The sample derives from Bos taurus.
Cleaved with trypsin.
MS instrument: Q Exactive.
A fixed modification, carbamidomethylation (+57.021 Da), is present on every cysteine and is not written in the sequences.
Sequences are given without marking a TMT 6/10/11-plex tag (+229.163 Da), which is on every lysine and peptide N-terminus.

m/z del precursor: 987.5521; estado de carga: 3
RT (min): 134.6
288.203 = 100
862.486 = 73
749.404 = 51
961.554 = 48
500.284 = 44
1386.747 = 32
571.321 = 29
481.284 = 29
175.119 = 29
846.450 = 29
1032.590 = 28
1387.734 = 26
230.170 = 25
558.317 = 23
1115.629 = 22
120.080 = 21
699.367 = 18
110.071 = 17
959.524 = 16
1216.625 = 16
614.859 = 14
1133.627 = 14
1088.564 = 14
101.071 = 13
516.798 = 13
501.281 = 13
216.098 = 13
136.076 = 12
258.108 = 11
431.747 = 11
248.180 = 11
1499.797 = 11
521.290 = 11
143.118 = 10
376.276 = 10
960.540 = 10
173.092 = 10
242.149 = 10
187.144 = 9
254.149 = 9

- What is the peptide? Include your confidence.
  YQLDLVATLSQLGLQELFQAPDLR - 0.99

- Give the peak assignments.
  175.119 (y1+); 288.203 (y2+); 500.284 (y4+); 571.321 (y5+); 699.367 (y6+); 846.450 (y7+); 959.524 (y8+); 1088.564 (y9+); 1216.625 (y10+); 1386.747 (y12+); 1499.797 (y13+); 521.290 (b2+); 749.404 (b4+); 862.486 (b5+); 961.554 (b6+); 1032.590 (b7+); 1133.627 (b8+); 1115.629 (b8-H2O+); 173.092 (int(AT)); 216.098 (int(SQ)); 242.149 (int(QL)); 258.108 (int(QE)); 101.071 (Q immonium); 120.080 (F immonium); 136.076 (Y immonium); 230.170 (cleaved tag)

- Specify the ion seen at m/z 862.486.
  m/z 862.486 = b5+; the first 5 residues (YQLDL), charge 1+.